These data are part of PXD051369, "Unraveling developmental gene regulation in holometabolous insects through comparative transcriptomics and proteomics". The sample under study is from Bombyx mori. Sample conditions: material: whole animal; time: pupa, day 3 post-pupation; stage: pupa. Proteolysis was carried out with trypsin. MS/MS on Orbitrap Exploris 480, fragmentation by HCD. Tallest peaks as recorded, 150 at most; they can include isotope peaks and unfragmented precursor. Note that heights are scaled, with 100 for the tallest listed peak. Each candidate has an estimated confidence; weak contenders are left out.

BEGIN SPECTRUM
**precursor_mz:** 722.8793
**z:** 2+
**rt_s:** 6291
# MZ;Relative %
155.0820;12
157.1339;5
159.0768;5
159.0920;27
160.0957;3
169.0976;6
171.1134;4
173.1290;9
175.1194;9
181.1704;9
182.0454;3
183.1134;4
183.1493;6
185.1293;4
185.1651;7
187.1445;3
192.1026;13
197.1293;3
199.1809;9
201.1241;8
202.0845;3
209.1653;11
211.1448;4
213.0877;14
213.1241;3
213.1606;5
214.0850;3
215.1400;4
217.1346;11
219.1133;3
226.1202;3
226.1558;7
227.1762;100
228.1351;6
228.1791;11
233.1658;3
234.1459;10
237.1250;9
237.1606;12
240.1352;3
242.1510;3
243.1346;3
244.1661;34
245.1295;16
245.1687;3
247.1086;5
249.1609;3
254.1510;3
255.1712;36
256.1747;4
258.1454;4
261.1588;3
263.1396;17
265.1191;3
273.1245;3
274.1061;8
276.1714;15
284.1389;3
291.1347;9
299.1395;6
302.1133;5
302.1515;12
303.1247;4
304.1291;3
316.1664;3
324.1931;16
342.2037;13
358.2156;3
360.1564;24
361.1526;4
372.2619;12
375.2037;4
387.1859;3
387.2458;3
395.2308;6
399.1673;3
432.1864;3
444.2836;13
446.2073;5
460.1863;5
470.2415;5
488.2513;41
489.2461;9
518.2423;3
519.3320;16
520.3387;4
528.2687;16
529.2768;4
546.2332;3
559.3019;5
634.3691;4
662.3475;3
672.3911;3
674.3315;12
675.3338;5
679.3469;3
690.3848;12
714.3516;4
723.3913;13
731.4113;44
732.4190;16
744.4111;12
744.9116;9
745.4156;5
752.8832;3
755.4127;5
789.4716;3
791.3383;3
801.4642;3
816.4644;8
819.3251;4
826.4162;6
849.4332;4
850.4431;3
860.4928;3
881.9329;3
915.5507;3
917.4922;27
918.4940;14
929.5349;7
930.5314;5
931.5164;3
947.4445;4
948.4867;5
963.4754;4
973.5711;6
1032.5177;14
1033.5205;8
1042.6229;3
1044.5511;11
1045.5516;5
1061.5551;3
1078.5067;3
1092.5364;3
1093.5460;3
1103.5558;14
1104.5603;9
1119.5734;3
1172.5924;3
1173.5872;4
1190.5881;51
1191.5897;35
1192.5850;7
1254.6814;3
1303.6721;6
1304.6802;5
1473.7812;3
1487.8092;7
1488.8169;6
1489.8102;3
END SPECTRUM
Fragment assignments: 244.1661 (y2 +PK) | 372.2619 (y3 +K) | 519.3320 (y4 +F) | 731.4113 (y6 +PD) | 917.4922 (y7 +W) | 1032.5177 (y8 +D) | 1103.5558 (y9 +A) | 1190.5881 (y10 +S) | 1303.6721 (y11 +L) | 255.1712 (b2 +[+42.0106]-VL) | 342.2037 (b3 +S) | 528.2687 (b5 +AD) | 714.3516 (b6 +W) | 226.1558 (y2-H2O) | 237.1606 (b2-H2O) | 324.1931 (b3-H2O) | 395.2308 (b4-H2O) | 227.1762 (a2) | 159.0768 (int(SA)) | 173.1290 (int(LS-CO)) | 183.1134 (int(LS-H2O)) | 201.1241 (int(LS)) | 213.0877 (int(PD)) | 274.1061 (int(SAD)) | 276.1714 (int(FK)) | 284.1389 (int(WP)) | 302.1133 (int(DW)) | 360.1564 (int(PDF)) | 387.1859 (int(LSAD)) | 399.1673 (int(DWP)) | 460.1863 (int(SADW)) | 488.2513 (int(PDFK)) | 546.2332 (int(WPDF)) | 159.0920 (imm. W) | 160.0957 (imm. W isotope) | 228.1791 (a2 isotope) | 245.1687 (y2 isotope) | 256.1747 (b2 isotope) | 520.3387 (y4 isotope) | 529.2768 (b5 isotope) | 732.4190 (y6 isotope) | 918.4940 (y7 isotope) | 1033.5205 (y8 isotope) | 1104.5603 (y9 isotope) | 1191.5897 (y10 isotope) | 1192.5850 (y10 2nd isotope) | 1304.6802 (y11 isotope)
Sequences that fit:
#1 [+42.0106]-VLSADWPDFKPK | 0.85
#2 something unlisted | 0.15
Mods: acetylation on the N-terminus | Calculated monoisotopic mass: 1443.7398 Da | Precursor mass error: +2.9 ppm | Share of listed intensity explained: 57% | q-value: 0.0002 | Residues whose order the peaks leave open: P7-D8, P11-K12